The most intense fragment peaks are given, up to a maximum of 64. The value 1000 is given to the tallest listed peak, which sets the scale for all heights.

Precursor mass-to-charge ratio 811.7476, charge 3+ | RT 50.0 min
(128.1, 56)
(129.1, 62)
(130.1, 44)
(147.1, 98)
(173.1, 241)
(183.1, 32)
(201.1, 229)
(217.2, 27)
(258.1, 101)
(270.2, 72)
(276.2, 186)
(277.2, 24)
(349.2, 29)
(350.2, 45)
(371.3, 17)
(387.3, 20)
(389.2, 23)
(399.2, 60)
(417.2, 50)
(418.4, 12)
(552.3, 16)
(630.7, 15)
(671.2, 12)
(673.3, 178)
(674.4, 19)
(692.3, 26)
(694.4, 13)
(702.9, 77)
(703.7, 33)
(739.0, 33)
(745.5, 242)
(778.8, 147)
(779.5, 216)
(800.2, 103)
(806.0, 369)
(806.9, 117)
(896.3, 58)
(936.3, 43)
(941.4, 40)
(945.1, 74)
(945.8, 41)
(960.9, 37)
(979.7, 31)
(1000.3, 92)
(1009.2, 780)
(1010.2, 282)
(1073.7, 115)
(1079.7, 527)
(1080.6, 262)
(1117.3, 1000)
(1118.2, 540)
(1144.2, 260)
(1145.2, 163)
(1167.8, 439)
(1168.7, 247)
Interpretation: VTSEPEAVSERREIQGLFEEK, 0.99
Modified residues: none; Elemental formula: C104H169N29O38; Precursor mass error: +1.1 ppm; Backbone bonds with an ion: 10 of 20; Protein's organism: Mus musculus; Precursor neutral mass: 2432.221 Da
Peak identities: y1-H2O = 129.1 | y1 = 147.1 | a2 = 173.1 | b2-H2O = 183.1 | b2 = 201.1 | y2-H2O = 258.1 | b3-H2O = 270.2 | y2 = 276.2 | y3-H2O = 387.3 | a4 = 389.2 | b4-H2O = 399.2 | b4 = 417.2 | b4 isotope = 418.4 | y4 = 552.3 | y17+++ = 673.3 | y11++ = 702.9 | y19+++ = 745.5 | y20+++ = 778.8 | precursor-H2O+++ = 806.0 | y15++ = 896.3 | b17++ = 941.4 | y16++ = 960.9 | y17++ = 1009.2 | y18++ = 1073.7 | b19++ = 1079.7 | y19++ = 1117.3 | b20++ = 1144.2 | y20++ = 1167.8

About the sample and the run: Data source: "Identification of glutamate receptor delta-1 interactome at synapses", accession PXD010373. This one is from Mus musculus. Experimental condition: strain: Swiss; material: brain synaptic membrane fraction; time: postnatal day 15; extract: immunoprecipitation, on-bead tryptic digest. enzyme=trypsin. The fragmentation method was HCD, and the measurements were made on Orbitrap Fusion Lumos. Low-resolution MS/MS; allow 0.5 m/z on fragment masses.